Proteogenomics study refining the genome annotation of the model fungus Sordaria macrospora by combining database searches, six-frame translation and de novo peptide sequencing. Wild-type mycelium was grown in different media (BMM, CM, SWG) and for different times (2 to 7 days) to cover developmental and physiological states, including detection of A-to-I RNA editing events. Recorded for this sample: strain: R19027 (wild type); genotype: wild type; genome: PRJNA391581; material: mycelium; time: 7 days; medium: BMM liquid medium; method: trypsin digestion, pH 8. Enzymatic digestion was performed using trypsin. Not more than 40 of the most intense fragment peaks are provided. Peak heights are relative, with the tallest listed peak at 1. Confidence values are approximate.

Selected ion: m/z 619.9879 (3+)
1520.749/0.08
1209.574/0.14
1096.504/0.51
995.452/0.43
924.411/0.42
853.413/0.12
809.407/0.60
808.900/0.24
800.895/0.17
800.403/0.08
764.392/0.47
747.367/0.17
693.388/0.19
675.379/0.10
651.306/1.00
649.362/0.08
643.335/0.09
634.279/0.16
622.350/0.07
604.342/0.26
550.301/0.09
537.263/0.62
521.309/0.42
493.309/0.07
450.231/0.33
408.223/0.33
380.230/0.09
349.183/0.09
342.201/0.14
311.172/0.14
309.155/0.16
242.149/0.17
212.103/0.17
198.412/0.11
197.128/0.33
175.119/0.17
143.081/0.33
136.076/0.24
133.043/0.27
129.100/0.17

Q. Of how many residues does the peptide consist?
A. Number of residues: 18.

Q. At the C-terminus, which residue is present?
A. R, that is, arginine.

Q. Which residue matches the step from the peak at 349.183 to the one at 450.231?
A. The residue mass of threonine (T) is 101.048, which matches the gap of 101.048.

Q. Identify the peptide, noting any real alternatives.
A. AAVPPNVLTAC[Carbamidomethyl]LNSTSSR (confidence 0.99)

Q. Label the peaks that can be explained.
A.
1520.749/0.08 [?]
1209.574/0.14 [y11]
1096.504/0.51 [y10]
995.452/0.43 [y9]
924.411/0.42 [y8]
853.413/0.12 [?]
809.407/0.60 [?]
808.900/0.24 [y15++]
800.895/0.17 [?]
800.403/0.08 [y15-NH3++]
764.392/0.47 [y7]
747.367/0.17 [y7-NH3]
693.388/0.19 [?]
675.379/0.10 [?]
651.306/1.00 [y6]
649.362/0.08 [b7]
643.335/0.09 [?]
634.279/0.16 [y6-NH3]
622.350/0.07 [internal-PPNVLT]
604.342/0.26 [?]
550.301/0.09 [b6]
537.263/0.62 [y5]
521.309/0.42 [internal-PPNVL]
493.309/0.07 [?]
450.231/0.33 [y4]
408.223/0.33 [internal-VPPN]
380.230/0.09 [?]
349.183/0.09 [y3]
342.201/0.14 [?]
311.172/0.14 [internal-PNV]
309.155/0.16 [internal-PPN]
242.149/0.17 [b3]
212.103/0.17 [internal-PN]
198.412/0.11 [?]
197.128/0.33 [internal-VP]
175.119/0.17 [y1]
143.081/0.33 [b2]
136.076/0.24 [?]
133.043/0.27 [Imm-C(cam)]
129.100/0.17 [?]

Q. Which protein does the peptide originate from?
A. MON2 protein (SMACR_03354, A0A8S8ZKV0), residues 600 to 617.

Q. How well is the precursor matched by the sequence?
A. The theoretical value, m/z 619.9878, yields a relative error of +0.2 ppm.

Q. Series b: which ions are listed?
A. b2, b3, b6 and b7.

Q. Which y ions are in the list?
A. y1, y3, y4, y5, y6, y7, y8, y9, y10, y11 and y15.